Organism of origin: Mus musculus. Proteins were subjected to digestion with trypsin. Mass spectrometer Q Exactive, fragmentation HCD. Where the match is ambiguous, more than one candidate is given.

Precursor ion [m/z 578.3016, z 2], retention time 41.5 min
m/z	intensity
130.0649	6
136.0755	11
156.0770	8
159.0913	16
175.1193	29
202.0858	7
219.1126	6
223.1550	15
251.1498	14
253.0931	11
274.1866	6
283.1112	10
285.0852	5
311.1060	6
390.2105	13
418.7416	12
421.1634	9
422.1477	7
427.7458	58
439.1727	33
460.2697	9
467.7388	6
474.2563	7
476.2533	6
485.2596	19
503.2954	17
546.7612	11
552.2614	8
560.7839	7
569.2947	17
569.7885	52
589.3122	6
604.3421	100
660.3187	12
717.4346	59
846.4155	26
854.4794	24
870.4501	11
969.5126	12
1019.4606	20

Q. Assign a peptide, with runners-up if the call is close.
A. WDHLTLSQR
Reliability: 99%

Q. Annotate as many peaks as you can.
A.
175.12: y1
390.21: y3
503.30: y4
604.34: y5
854.48: y7
427.75: y7^2
969.51: y8
485.26: y8^2
439.17: b3
552.26: b4
418.74: y7-H2O^2
476.25: y8-H2O^2
421.16: b3-H2O
569.29: prec-H2O^2
569.79: prec-NH3^2
223.16: HL-CO internal
251.15: HL internal
253.09: DH internal
159.09: imm W

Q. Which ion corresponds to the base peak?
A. What appears at m/z 604.3421 is y5, namely the last 5 residues (TLSQR), charge 1+.

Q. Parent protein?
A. Metalloproteinase inhibitor 3 (Timp3, P39876), residues 124 to 132.